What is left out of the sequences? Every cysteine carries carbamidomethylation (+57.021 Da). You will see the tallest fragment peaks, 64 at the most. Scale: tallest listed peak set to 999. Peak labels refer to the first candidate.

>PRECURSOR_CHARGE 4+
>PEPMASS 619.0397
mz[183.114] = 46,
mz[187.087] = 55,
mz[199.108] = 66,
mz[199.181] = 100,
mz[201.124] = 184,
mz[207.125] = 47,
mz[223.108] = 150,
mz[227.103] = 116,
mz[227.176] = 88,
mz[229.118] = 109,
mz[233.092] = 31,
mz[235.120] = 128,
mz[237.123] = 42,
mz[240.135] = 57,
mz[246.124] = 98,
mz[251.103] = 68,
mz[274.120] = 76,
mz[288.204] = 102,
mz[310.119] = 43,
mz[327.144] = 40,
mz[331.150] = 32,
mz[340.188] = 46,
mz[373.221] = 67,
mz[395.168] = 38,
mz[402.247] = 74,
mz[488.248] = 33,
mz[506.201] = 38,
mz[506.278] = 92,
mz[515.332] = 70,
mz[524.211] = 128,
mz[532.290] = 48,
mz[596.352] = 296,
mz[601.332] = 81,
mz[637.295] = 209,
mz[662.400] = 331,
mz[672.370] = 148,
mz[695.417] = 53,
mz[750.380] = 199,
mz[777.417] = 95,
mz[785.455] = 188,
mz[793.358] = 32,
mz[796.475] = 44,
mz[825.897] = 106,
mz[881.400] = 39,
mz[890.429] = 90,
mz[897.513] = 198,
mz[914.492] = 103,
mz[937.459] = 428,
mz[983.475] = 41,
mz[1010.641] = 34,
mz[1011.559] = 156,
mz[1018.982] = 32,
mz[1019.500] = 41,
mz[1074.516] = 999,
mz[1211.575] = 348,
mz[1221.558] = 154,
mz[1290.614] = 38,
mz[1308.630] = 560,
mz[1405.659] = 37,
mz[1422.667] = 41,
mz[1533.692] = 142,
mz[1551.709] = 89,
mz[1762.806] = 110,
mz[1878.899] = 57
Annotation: 288.20: y2 +LR; 402.25: y3 +N; 515.33: y4 +L; 662.40: y5 +F; 937.46: y7 +CD; 1074.52: y8 +H; 1211.58: y9 +H; 1308.63: y10 +P; 1422.67: y11 +N; 1551.71: y12 +E; 825.90: y13^2 +V; 1878.90: y15 +VE; 1018.98: y17^2 +GT; 251.10: b2 +YS; 1290.61: y10-H2O; 1405.66: y11-NH3; 1533.69: y12-H2O; 1762.81: y14-NH3; 233.09: b2-H2O; 223.11: a2; 183.11: int. TV-H2O; 201.12: int. TV; 207.13: int. PH-CO; 229.12: int. VE; 235.12: int. PH; 246.12: int. SW-CO; 274.12: int. SW
Sequence: YSWGTVEVENPHHCDFLNLR
Confidence: very high
PTMs: only the fixed ones
Chemical formula: C110H157N31O33S
Calculated monoisotopic mass: 2472.1281 Da
Share of listed intensity explained: 57%
Bonds covered: 14 of 19
Measured neutral mass: 2472.130 Da
Order not shown by the fragments: Y1-S2, G4-T5, V6-E7, C14-D15, L19-R20

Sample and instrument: The biological material was derived from Homo sapiens. Digestion was done with trypsin. Tandem mass spectra were obtained on Q Exactive. Fragment m/z values are singly charged equivalents where a charge could be assigned, and as recorded otherwise.